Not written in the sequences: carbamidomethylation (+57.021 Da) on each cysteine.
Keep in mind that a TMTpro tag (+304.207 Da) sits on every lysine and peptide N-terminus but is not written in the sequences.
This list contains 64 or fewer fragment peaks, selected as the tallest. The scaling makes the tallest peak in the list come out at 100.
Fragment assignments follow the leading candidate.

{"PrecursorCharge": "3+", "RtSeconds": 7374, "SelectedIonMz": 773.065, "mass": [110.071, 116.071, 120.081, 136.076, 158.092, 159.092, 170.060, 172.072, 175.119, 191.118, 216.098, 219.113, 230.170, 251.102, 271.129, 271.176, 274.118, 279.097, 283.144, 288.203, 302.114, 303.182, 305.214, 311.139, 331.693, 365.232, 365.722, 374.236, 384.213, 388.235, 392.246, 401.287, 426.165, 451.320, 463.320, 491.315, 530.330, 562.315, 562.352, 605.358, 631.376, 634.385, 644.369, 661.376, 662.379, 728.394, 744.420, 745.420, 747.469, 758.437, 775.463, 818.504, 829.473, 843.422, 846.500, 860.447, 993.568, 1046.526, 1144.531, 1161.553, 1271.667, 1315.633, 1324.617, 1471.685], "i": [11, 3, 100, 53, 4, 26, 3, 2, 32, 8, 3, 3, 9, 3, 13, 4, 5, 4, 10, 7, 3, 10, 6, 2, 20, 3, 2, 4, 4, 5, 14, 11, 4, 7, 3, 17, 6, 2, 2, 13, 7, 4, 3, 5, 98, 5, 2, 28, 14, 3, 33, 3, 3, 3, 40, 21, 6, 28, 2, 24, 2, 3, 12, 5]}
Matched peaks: Imm-F (120.081), Imm-Y (136.076), y1-NH3 (158.092), Imm-W (159.092), int(NG) (172.072), y1 (175.119), int(AF-CO) (191.118), int(NT) (216.098), int(AF) (219.113), int(YD-CO) (251.102), y2-NH3 (271.176), int(DW-CO) (274.118), int(YD) (279.097), int(FY-CO) (283.144), y2 (288.203), int(DW) (302.114), cleaved tag (305.214), int(FY) (311.139), b1 (392.246), y3 (401.287), int(FYD) (426.165), a2 (463.320), b2 (491.315), y4 (530.330), b3 (605.358), y5 (631.376), a4 (634.385), b4-H2O (644.369), b4 (662.379), y6-NH3 (728.394), y6 (745.420), a5 (747.469), b5-NH3 (758.437), b5 (775.463), a6 (818.504), b6-NH3 (829.473), y7-NH3 (843.422), b6 (846.500), y7 (860.447), b7 (993.568), y8 (1046.526), y9-NH3 (1144.531), y9 (1161.553), b9 (1271.667), y10 (1324.617), y11 (1471.685)
Potential peptides:
  SVNGLAFYDWDNTELIR: 99%
Calculated mass: 2316.1711 Da
Explained intensity: 86%
Bonds covered: 16 of 16
Protein match: Coatomer subunit beta' (COPB2, P35606)
Position in protein: 443-459
Measured neutral mass: 2316.173 Da

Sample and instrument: Origin (species): Homo sapiens. Peptides were generated by digestion with trypsin. Instrument and fragmentation method: Orbitrap Exploris 480, HCD.